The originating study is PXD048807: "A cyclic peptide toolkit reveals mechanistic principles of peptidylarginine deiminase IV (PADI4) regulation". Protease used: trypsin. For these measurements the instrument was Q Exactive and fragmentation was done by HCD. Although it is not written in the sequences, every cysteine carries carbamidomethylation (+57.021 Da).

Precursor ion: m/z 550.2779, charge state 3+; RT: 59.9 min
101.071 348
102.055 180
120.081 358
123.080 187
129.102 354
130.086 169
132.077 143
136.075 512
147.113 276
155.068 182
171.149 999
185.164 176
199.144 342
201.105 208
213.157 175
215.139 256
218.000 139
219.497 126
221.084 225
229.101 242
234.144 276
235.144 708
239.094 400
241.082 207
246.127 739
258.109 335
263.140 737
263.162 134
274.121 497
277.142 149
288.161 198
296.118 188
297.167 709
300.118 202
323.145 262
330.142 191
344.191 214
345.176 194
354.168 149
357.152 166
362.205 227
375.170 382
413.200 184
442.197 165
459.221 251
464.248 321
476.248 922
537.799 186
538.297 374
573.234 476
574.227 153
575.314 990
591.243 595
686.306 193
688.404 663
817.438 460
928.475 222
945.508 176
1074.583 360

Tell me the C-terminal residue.
Lysine, symbol K.

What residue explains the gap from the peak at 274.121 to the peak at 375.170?
The peaks are 101.049 apart, matching threonine (T) with residue mass 101.048.

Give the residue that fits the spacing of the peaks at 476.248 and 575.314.
Observed difference: 99.066. Matching residue: valine (V). Residue mass: 99.068.

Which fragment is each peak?
y1 = 147.11, y2 = 234.14, y3 = 362.21, y4 = 476.25, y5 = 575.31, y5 2+ = 288.16, y6 = 688.40, y7 = 817.44, y8 = 945.51, b2 = 274.12, b3 = 375.17, b5 = 591.24, y1-H2O = 129.10, y1-NH3 = 130.09, y3-H2O = 344.19, y3-NH3 = 345.18, y4-NH3 = 459.22, y8-NH3 = 928.48, y8-H2O 2+ = 464.25, b3-H2O = 357.15, b5-H2O = 573.23, b6-H2O = 686.31, a2 = 246.13, int. IT = 215.14, int. QE = 258.11, int. NQS = 330.14, immonium Q = 101.07, immonium E = 102.06

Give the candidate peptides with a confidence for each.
{"CITDTLQELVNQSK": "99%"}

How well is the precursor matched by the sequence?
Theoretical m/z 550.2785; mass error -1.2 ppm.

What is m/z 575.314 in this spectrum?
The signal at m/z 575.314 is annotated y5: the last 5 residues (VNQSK), charge 1+.

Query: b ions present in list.
b2, b3 and b5.